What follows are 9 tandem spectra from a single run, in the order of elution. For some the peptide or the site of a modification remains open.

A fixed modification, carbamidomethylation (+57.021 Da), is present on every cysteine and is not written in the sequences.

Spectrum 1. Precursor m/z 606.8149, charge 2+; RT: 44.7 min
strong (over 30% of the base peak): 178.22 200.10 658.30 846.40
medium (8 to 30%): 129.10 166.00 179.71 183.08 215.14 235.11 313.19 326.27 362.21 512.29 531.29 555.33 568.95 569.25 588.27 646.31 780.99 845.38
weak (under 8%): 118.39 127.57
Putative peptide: AQLK(+114.04)PPATSDA, 0.90
Cleavages seen: 3 of 10; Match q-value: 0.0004; Measured neutral mass: 1211.615 Da
Fragment assignments: 183.08: b2-NH3 | 200.10: b2 | 313.19: b3 | 555.33: b4 | 569.25: int PPATSD | 658.30: y7

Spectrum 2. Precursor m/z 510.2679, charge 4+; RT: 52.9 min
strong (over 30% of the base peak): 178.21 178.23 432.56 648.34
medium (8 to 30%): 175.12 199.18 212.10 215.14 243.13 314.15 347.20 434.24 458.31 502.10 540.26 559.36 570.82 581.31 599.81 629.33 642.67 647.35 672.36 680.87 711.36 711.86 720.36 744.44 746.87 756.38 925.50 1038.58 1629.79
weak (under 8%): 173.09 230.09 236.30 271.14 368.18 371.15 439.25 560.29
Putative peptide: IETALAGSPCLGHNK(+114.04)LSR, 0.90
Cleavages seen: 7 of 17; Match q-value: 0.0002; Measured neutral mass: 2037.042 Da
Fragment assignments: 175.12: y1 | 215.14: a2 | 243.13: b2 | 432.56: y10³⁺ | 599.81: y9²⁺ | 648.34: y10²⁺ | 711.86: y12-NH3²⁺ | 720.36: y12²⁺ | 746.87: y13-H2O²⁺ | 925.50: y7 | 1038.58: y8

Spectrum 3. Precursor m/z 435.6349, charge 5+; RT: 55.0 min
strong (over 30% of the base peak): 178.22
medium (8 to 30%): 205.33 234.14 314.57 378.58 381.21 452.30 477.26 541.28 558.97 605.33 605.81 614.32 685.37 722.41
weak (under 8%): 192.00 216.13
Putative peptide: KPSASERLPDEK(+114.04)VELFSK, 0.85
Cleavages seen: 5 of 17; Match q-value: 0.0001; Measured neutral mass: 2173.138 Da
Fragment assignments: 216.13: y2-H2O | 234.14: y2 | 381.21: y3 | 541.28: b10²⁺ | 605.33: y5-H2O | 605.81: b11²⁺ | 722.41: y6

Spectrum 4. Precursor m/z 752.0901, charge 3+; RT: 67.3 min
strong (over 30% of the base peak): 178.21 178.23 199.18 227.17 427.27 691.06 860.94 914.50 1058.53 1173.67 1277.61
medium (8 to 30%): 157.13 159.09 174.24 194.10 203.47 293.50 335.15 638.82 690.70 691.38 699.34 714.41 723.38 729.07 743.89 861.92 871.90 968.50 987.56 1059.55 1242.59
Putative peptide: ALK(+114.04)AQNDLIWNIKDELKK, 0.60
Measured neutral mass: 2253.248 Da
Fragment assignments: 157.13: a2 | 159.09: imm W | 427.27: b3 | 723.38: b6-NH3 | 860.94: b14-NH3²⁺ | 914.50: y15²⁺ | 968.50: b8 | 987.56: y8 | 1173.67: y9

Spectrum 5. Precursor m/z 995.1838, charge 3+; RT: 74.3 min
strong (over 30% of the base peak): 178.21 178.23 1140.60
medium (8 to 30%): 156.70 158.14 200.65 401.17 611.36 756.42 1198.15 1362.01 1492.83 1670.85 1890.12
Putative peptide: ATSTTELPPEYLTSPLSQQSQLPPK(+114.04)R, 0.60
Measured neutral mass: 2982.530 Da
Fragment assignments: 611.36: y4 | 1140.60: y19²⁺ | 1492.83: y12

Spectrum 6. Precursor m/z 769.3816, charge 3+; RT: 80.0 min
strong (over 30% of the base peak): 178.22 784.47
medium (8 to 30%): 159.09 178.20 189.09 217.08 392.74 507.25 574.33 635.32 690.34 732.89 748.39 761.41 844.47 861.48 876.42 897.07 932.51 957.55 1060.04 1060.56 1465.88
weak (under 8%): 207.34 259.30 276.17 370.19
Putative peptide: SEMEVQDAELK(+114.04)ALLQSSASR, 0.90
Cleavages seen: 6 of 19; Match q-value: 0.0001; Measured neutral mass: 2305.123 Da
Fragment assignments: 189.09: a2 | 217.08: b2 | 507.25: y5 | 635.32: y6 | 748.39: y7 | 861.48: y8 | 932.51: y9

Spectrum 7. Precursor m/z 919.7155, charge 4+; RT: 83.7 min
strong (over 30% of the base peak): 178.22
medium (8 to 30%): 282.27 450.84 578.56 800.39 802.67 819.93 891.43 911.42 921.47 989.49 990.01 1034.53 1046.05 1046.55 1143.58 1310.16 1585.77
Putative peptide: K(+114.04)LGQHAHPFFFTIPQNLPCSVTLQPGPEDTGK, 0.60
Measured neutral mass: 3674.833 Da
Fragment assignments: 800.39: y8 | 819.93: b13²⁺ | 911.42: y9-NH3 | 989.49: b16²⁺ | 1046.05: b17²⁺ | 1046.55: b17²⁺ isotope | 1585.77: y15

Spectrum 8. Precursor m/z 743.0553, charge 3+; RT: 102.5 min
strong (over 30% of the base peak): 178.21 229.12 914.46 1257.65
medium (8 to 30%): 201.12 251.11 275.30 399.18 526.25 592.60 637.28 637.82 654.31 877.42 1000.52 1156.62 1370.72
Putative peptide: LDSEGIELITK(+114.04)FLQYESK, 0.90
Cleavages seen: 6 of 17; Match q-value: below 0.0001; Measured neutral mass: 2226.144 Da
Fragment assignments: 201.12: a2 | 229.12: b2 | 526.25: y4 | 637.28: y5-NH3 | 654.31: y5 | 914.46: y7 | 1257.65: y9 | 1370.72: y10

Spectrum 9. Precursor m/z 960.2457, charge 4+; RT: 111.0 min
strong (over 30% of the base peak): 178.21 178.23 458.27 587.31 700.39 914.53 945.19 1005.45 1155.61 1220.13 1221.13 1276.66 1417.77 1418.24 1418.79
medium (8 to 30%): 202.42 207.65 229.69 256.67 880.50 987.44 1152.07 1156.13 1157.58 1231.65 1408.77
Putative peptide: IGDQEFDSLPALLEFYK(+114.04)IHYLDTTTLIEPVSR, 0.90
Cleavages seen: 9 of 31; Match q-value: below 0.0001; Measured neutral mass: 3836.954 Da
Fragment assignments: 458.27: y4 | 587.31: y5 | 700.39: y6 | 914.53: y8 | 945.19: y23³⁺ | 987.44: b9-H2O | 1005.45: b9 | 1155.61: y18²⁺ | 1157.58: b19-NH3²⁺ | 1220.13: y19²⁺ | 1231.65: y11 | 1276.66: y20²⁺

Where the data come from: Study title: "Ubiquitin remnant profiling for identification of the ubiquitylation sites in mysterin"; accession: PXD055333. Species: Homo sapiens. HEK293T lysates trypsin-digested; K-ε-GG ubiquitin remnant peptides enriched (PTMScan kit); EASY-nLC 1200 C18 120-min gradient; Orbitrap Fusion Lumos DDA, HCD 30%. Sample conditions: strain: HEK293T; material: cells; genotype: mysterin RING finger mutant (H4014N) overexpression; extract: K-ε-GG ubiquitin remnant peptide enrichment. Digestion: trypsin. Tandem mass spectra were obtained on Orbitrap Fusion Lumos by means of HCD fragmentation.